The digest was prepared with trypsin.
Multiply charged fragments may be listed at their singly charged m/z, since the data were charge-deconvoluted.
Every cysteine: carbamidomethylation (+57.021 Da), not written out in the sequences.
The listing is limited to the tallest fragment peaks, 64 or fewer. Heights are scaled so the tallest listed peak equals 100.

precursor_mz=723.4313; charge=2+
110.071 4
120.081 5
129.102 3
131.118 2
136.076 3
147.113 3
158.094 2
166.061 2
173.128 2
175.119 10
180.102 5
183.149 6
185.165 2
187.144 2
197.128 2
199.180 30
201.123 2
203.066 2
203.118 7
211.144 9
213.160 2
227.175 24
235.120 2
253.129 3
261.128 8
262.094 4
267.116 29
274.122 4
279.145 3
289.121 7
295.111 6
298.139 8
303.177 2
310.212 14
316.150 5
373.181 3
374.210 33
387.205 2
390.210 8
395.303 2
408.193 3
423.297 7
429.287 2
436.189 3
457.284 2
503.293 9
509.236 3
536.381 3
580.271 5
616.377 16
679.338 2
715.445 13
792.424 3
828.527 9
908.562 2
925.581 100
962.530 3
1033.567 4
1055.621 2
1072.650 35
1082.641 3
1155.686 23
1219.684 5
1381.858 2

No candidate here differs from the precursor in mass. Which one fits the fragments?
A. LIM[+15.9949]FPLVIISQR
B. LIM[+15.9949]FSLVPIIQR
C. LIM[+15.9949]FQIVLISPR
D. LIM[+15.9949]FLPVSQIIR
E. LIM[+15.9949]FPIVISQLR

A.

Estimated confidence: 99%
Identified fragments: 120.081 -> immonium F; 158.094 -> y1-NH3; 173.128 -> internal IS-CO; 175.119 -> y1; 183.149 -> internal PL-CO; 185.165 -> internal LV-CO; 199.180 -> a2; 201.123 -> internal IS; 211.144 -> internal PL; 213.160 -> internal LV; 227.175 -> b2; 261.128 -> internal IM[+15.9949]; 267.116 -> internal M[+15.9949]F-CO; 295.111 -> internal M[+15.9949]F; 303.177 -> y2; 310.212 -> b3-CH4SO; 373.181 -> y3-NH3; 374.210 -> b3; 390.210 -> y3; 408.193 -> internal IM[+15.9949]F; 423.297 -> internal PLVI; 503.293 -> y4; 536.381 -> internal PLVII; 616.377 -> y5; 715.445 -> y6; 828.527 -> y7; 908.562 -> y8-NH3; 925.581 -> y8; 1055.621 -> y9-NH3; 1072.650 -> y9; 1155.686 -> y10-CH4SO; 1219.684 -> y10